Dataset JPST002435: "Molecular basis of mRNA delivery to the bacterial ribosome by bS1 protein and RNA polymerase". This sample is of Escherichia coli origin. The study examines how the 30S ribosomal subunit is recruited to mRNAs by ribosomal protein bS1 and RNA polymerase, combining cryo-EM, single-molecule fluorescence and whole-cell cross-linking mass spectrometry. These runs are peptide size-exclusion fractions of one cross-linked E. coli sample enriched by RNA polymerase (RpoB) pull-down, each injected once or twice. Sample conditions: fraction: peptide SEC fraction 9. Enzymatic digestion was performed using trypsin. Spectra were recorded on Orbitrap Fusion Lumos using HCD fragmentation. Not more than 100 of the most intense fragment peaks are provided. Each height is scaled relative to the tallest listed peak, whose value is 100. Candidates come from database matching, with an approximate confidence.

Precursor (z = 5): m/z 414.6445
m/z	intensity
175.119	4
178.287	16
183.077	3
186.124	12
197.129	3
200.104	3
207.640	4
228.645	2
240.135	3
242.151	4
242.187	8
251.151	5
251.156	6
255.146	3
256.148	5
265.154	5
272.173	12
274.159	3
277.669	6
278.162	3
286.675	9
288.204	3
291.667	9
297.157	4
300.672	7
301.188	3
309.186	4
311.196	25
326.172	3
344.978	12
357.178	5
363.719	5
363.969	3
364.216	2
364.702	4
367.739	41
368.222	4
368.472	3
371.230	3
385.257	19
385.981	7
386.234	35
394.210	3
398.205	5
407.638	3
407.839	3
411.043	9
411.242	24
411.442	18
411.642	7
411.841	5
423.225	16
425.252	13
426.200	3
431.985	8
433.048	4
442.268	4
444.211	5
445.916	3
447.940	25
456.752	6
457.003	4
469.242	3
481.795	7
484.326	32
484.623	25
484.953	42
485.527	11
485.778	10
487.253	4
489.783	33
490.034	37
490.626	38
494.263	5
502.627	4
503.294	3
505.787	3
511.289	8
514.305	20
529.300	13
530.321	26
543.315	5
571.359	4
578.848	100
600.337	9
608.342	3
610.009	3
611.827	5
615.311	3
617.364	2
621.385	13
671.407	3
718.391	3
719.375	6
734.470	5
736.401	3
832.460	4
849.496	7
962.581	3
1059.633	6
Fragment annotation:
ion	m/z
y1	175.119
int GK	186.124
int AQ	200.104
b2	242.187
int IH	251.151
y2-NH3	255.146
b5-H2O++	256.148
b5++	265.154
y2	272.173
b6-H2O++	291.667
b6++	300.672
y5++	311.196
int PLD	326.172
b7++	364.702
y6++	367.739
b3	371.230
y3	385.257
y10+++	386.234
precursor-H2O^5	411.043
precursor-NH3^5	411.242
precursor-NH3^5 isotope	411.442
precursor-NH3^5 2nd isotope	411.642
precursor-NH3^5 3rd isotope	411.841
int PPLD	423.225
y7++	425.252
b4	442.268
b13+++	445.916
y12+++	447.940
y8++	481.795
y4	484.326
y13+++	490.626
b10++	505.787
b5-H2O	511.289
y14+++	514.305
b5	529.300
y9++	530.321
y15+++	543.315
y10++	578.848
b6	600.337
y17+++	610.009
y5	621.385
y12++	671.407
y6	734.470
y7	849.496
y8	962.581
y9	1059.633
ID: IKEASAQGKPPLDIHVLPR (confidence 0.99)
Modified residues: none; Molecular formula: C93H157N27O26; Theoretical neutral mass: 2068.1793 Da; Matched intensity: 63%; Bonds covered: 16 of 18; Species: Escherichia coli; Observed mass: 2068.186 Da; Order not shown by the fragments: I1-K2, G8-K9